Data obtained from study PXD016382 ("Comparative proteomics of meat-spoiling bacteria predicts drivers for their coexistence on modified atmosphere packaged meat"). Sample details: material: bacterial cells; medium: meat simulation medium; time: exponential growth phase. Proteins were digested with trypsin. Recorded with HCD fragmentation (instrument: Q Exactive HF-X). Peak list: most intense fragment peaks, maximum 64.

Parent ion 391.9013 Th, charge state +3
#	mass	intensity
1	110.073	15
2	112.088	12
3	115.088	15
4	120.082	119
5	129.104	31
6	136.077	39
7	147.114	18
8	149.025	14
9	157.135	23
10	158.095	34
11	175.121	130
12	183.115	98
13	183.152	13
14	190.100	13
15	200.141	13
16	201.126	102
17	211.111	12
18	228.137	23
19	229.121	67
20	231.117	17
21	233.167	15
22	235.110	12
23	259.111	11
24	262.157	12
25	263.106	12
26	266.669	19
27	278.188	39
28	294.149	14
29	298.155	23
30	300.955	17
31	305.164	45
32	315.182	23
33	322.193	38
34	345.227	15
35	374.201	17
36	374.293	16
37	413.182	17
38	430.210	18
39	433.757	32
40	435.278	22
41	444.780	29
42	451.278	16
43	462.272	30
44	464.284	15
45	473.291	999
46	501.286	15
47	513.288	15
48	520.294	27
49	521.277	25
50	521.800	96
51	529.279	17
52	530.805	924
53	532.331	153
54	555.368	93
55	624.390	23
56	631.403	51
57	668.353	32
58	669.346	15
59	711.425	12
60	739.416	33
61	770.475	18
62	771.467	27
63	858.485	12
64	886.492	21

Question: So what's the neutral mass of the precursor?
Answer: A neutral mass of 1172.682 Da follows from (m/z − 1.00728) × 3.

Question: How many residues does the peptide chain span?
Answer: The peptide has 10 residues.

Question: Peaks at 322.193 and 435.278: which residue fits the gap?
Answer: The spacing comes out at 113.085. That corresponds to leucine or isoleucine (L/I), residue mass 113.084.

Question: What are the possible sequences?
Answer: {"LDGTRVPIFR": "99%"}

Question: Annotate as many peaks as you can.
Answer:
ion	m/z
y1+ +R	175.121
y2+ +F	322.193
y3+ +I	435.278
y4+ +P	532.331
y4++	266.669
y5+ +V	631.403
y7++ +TR	444.780
y8++ +G	473.291
y9++ +D	530.805
b2+ +LD	229.121
b7+	739.416
y1-NH3+	158.095
y2-NH3+	305.164
y6-NH3+	770.475
y8-H2O++	464.284
y9-H2O++	521.800
b2-H2O+	211.111
a2+	201.126
a7+	711.425
int(GTR)	315.182
int(DGTR)	430.210
imm R-NH3	112.088
imm F	120.082

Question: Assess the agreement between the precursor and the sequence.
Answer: Calculated m/z 391.8961 implies an error of +13.2 ppm.

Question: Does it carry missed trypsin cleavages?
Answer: Total missed: 1 (after R5).

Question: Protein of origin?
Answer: Aminopeptidase (RAK27_08265, A0AAW9JPS3, Carnobacterium maltaromaticum), residues 398 to 407.

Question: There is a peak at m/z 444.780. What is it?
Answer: The identity of the m/z 444.780 peak is y7++: the last 7 residues (TRVPIFR), charge 2+.